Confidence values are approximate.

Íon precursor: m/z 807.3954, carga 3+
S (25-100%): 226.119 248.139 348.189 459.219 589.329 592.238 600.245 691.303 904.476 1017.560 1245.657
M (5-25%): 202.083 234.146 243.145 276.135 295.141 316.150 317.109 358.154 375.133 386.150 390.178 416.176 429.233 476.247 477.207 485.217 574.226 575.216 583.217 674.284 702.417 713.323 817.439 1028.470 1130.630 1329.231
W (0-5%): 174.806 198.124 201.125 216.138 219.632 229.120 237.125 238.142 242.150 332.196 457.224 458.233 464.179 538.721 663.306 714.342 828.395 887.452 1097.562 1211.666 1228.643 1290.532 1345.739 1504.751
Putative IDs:
1) (+57.02)-AFNSDVPQC(+57.02)VDILSDILQNSK, 0.70
Measured neutral mass: 2419.164 Da
Labelled peaks:
PQ-CO internal 198.12
LS internal 201.13
NS internal 202.08
y2-H2O 216.14
PQ internal 226.12
DI internal 229.12
y2 234.15
LQ internal 242.15
a2 248.14
b2 276.14
LSD internal 316.15
NSD internal 317.11
y3 348.19
C(+57.02)VD internal 375.13
PQC(+57.02) internal 386.15
b3 390.18
NSDV internal 416.18
DILS internal 429.23
y4-H2O 458.23
y4-NH3 459.22
FNSD internal 464.18
y4 476.25
b4 477.21
VPQC(+57.02) internal 485.22
b5-H2O 574.23
b5-NH3 575.22
y5 589.33
b5 592.24
PQC(+57.02)VD internal 600.25
a6 663.31
b6-NH3 674.28
b6 691.30
y6 702.42
y7 817.44
y8-NH3 887.45
y8 904.48
y9 1017.56
y10 1130.63
y11-NH3 1228.64
y11 1245.66
b11 1290.53
y13 1504.75

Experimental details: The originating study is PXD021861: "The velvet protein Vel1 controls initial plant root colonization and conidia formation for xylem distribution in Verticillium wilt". Taxon: Verticillium dahliae JR2. Sample details: strain: JR2; material: mycelium; medium: potato dextrose medium; time: 72 h growth; extract: GFP-Trap affinity pull-down. The protease used was trypsin. Mass spectrometer: Q Exactive HF. The peak lists were processed by MaxQuant, which moves fragments of known charge to their 1+ m/z.